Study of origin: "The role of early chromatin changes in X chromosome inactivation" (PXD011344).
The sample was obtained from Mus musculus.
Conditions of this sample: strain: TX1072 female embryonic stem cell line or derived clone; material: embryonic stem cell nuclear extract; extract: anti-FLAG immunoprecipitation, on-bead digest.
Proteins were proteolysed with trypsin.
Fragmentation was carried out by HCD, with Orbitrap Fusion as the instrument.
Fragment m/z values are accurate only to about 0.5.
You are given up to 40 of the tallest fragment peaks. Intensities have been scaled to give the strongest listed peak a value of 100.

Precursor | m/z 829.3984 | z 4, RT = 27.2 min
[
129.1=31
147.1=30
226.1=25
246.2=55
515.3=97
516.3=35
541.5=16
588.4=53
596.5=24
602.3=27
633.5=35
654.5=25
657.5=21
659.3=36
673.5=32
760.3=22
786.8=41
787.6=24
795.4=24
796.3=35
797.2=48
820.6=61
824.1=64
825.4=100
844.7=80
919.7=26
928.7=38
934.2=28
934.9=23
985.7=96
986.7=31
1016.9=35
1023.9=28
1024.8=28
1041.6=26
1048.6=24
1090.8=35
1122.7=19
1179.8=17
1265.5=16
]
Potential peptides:
  ATAAEVLKHQEETAHAPGQPLHC[+47.9847]STGSPGDVK (long shot)
Marked peaks: 129.1 -> y1-18, 147.1 -> y1, 226.1 -> b3-18, 246.2 -> y2, 515.3 -> y5, 516.3 -> y5 isotope, 602.3 -> y6, 654.5 -> b12^2, 657.5 -> b19^3, 659.3 -> y7, 673.5 -> y13^2, 760.3 -> y8, 844.7 -> b16^2 or y24^3, 934.2 -> b27^3, 985.7 -> b19^2, 1023.9 -> b30^3, 1048.6 -> y30^3, 1090.8 -> b21^2